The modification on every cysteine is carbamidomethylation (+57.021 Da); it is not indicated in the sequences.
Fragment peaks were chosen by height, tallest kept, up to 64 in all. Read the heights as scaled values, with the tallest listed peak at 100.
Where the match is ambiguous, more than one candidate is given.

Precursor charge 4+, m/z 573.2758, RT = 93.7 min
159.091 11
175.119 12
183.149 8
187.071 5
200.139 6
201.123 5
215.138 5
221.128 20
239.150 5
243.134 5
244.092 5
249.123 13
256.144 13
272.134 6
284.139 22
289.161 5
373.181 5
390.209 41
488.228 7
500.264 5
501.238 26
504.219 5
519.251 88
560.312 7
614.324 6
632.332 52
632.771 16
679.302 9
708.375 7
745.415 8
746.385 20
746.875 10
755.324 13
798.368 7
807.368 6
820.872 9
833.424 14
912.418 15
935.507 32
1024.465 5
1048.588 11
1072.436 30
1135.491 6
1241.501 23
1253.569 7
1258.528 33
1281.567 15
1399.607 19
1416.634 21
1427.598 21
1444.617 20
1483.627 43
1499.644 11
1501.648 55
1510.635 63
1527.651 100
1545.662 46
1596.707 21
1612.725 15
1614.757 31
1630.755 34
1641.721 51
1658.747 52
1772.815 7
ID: QKPWFGIEQEYTLLETNR and a calcium ion in place of two protons (+37.947 Da), position not fixed by the fragments (90%)
Source protein: Glutamine synthetase (g.12758, A0A1B6FKB6) | Protein positions: 158-175 | Observed mass: 2289.074 Da
Assignments: b12-H2O+ at 1527.651; y4+ at 519.251; y5+ at 632.332; b13+ at 1658.747; b13-NH3+ at 1641.721; b12+ at 1545.662; y3+ at 390.209; a13+ at 1630.755; y4-H2O+ at 501.238; internal PW at 284.139; b11-NH3+ at 1427.598; b11+ at 1444.617; b10-NH3++ at 632.771; b10+ at 1281.567; internal PW-CO at 256.144; y1+ at 175.119; imm. W at 159.091; b13-H2O++ at 820.872; y6+ at 745.415; internal PWFG at 488.228; b9-NH3+ at 1135.491; y5-H2O+ at 614.324; y2-NH3+ at 272.134; b2-H2O+ at 239.150; y3-NH3+ at 373.181; y2+ at 289.161; internal LE at 243.134; internal TL at 215.138; b8-NH3++ at 504.219; b8+ at 1024.465

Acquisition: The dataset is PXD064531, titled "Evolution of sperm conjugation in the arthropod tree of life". Sample conditions: organism: Cuerna striata; material: spermatostyles (pooled from several males); extract: SDS-PAGE gel slice, in-gel tryptic digest; fraction: gel slice 3. Proteins were proteolysed with trypsin. Measurements were performed with Orbitrap Fusion Lumos as the instrument.